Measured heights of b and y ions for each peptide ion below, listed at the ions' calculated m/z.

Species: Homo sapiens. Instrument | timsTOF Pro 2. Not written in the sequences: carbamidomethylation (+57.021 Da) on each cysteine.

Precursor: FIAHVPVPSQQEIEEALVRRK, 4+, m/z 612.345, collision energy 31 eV
303.214 51 y2
332.197 46 b3
382.726 31 b7++
431.253 43 b8++
469.256 45 b4
500.799 82 y8++
557.341 59 y9++
568.324 100 b5
621.862 84 y10++
665.377 66 b6
685.891 57 y11++
742.505 29 y6
749.920 66 y12++
764.445 52 b7
793.436 41 y13++
841.963 40 y14++
948.530 30 b9

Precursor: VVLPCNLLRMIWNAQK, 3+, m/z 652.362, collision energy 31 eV
312.228 39 b3
460.251 50 y4
636.866 55 y10++
646.331 46 y5
693.887 30 y11++
748.417 27 b12++
759.415 27 y6
773.903 70 y12++
822.429 100 y13++
878.971 57 y14++
928.505 48 y15++

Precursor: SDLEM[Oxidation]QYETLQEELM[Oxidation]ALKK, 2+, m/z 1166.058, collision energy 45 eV
459.329 63 y4
606.364 34 y5
719.448 100 y6
848.491 69 y7
1105.592 9 y9
1113.440 66 b9

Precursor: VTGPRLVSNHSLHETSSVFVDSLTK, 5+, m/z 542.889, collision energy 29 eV
361.245 36 y3
448.277 27 y4
498.274 34 y9++
563.304 100 y5
592.314 55 y11++
624.383 66 b6
662.372 52 y6
699.884 59 b13++
723.451 27 b7
809.440 74 y7
814.929 10 b15++
858.445 71 b16++
893.952 53 y16++
901.961 46 b17++
908.509 42 y8
924.526 36 b9
951.495 98 b18++
1061.585 35 b10
1074.563 29 b20++
1261.701 51 b12
1398.760 17 b13

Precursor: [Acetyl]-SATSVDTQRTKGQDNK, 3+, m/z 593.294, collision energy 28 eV
302.135 68 b3
645.823 45 y11++
695.358 94 y12++
738.874 95 y13++
759.363 46 b14++
789.398 100 y14++
790.405 90 y7
816.385 60 b15++
824.916 13 y15++

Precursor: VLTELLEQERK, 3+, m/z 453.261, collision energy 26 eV
303.214 45 y2
401.725 42 y6++
432.257 38 y3
458.267 51 y7++
522.788 83 y8++
556.334 29 b5
560.315 51 y4
573.312 100 y9++
629.854 39 y10++
689.358 49 y5
802.442 59 y6
915.526 40 y7
1044.568 27 y8
1145.616 18 y9